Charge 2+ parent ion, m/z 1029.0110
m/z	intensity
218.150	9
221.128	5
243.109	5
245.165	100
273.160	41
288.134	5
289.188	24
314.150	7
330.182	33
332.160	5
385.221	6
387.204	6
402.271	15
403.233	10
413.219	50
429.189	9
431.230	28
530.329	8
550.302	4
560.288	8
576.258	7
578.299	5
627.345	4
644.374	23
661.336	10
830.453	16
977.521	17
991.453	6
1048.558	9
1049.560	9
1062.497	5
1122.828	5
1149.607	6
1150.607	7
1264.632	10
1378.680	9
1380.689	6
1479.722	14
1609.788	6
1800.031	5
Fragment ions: 218.150 = y2+ +AK | 289.188 = y3+ +A | 402.271 = y4+ +I | 530.329 = y5+ +Q | 644.374 = y6+ +N | 830.453 = y7+ +W | 977.521 = y8+ +F | 1048.558 = y9+ +A | 1149.607 = y10+ +T | 1264.632 = y11+ +D | 1378.680 = y12+ +N | 1479.722 = y13+ +T | 273.160 = b2+ +[Delta:H(2)C(2)]-VF | 330.182 = b3+ +G | 431.230 = b4+ +T | 578.299 = b5+ +F | 627.345 = y6-NH3+ | 413.219 = b4-H2O+ | 560.288 = b5-H2O+ | 661.336 = b6-H2O+ | 991.453 = b9-H2O+ | 1062.497 = b10-H2O+ | 245.165 = a2+ | 403.233 = a4+ | 550.302 = a5+ | 243.109 = internal NQ | 429.189 = internal WNQ | 576.258 = internal FWNQ | 1049.560 = y9+ isotope | 1150.607 = y10+ isotope
Possible peptides: {"[Delta:H(2)C(2)]-VFGTFTNDTAFWNQIAAK": 0.85}
Calculated monoisotopic mass: 2056.0054 Da
Mass error: +1.0 ppm
Share of listed intensity explained: 90%
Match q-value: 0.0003
From protein: cellulase (Fjoh_1022, A5FL64)
Location: 200-217
Species: Flavobacterium johnsoniae
Measured neutral mass: 2056.007 Da
Order not fixed by the main ion series: V1-F2, A17-K18

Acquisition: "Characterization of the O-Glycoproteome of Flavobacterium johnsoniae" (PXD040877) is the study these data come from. Organism of origin: Flavobacterium johnsoniae UW101. Experimental condition: strain: UW101; extract: SDS-PAGE gel bands, trypsin digest. The protease used was trypsin. The peptides were measured on Orbitrap Fusion Lumos.